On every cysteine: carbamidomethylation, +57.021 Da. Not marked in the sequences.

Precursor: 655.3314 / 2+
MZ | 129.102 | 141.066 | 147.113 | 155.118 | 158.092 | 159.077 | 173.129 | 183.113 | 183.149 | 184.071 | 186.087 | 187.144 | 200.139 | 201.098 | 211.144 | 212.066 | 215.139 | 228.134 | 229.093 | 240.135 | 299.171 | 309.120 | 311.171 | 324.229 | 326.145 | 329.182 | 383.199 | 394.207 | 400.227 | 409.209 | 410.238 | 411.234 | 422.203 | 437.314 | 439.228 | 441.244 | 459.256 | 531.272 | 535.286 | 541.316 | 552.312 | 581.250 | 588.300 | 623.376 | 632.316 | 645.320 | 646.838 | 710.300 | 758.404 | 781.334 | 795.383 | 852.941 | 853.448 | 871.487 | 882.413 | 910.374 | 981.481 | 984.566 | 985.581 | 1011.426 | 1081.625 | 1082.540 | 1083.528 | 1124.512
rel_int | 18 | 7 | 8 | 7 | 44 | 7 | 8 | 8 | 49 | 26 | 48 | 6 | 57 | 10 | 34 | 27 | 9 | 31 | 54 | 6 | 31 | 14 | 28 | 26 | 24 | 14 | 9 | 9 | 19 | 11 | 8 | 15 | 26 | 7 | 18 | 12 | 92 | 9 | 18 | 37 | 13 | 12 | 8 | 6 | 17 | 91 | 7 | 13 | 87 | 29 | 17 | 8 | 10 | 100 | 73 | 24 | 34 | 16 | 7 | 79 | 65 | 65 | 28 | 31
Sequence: NLTVSYTMPQR (prob. 0.99)
Mods: none; Formula: C56H92N16O18S; Theoretical neutral mass: 1308.6496 Da; Matched intensity: 25%; Backbone bonds with an ion: 7 of 10; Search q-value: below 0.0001; Order not fixed by the main ion series: N1-L2, P9-R11
Peak identities:
158.092  y1-NH3
200.139  a2
228.134  b2
311.171  b3-H2O
329.182  b3
383.199  y3-NH3
400.227  y3
410.238  b4-H2O
531.272  y4
632.316  y5
795.383  y6
882.413  y7
981.481  y8
1082.540  y9
Further peaks fit a co-eluting peptide: NALTEAEGDFDK/2 at m/z 655.30, with y1 147.113, b2 186.087, b3 299.171, y3 409.209, y6 710.300, y7 781.334, y8 910.374, y9 1011.426, y10 1124.512

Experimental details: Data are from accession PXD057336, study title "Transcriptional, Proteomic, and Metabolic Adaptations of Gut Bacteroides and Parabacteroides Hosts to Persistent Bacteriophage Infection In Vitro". enzyme=trypsin. Fragmentation was carried out by HCD, with Orbitrap Exploris 480 as the instrument.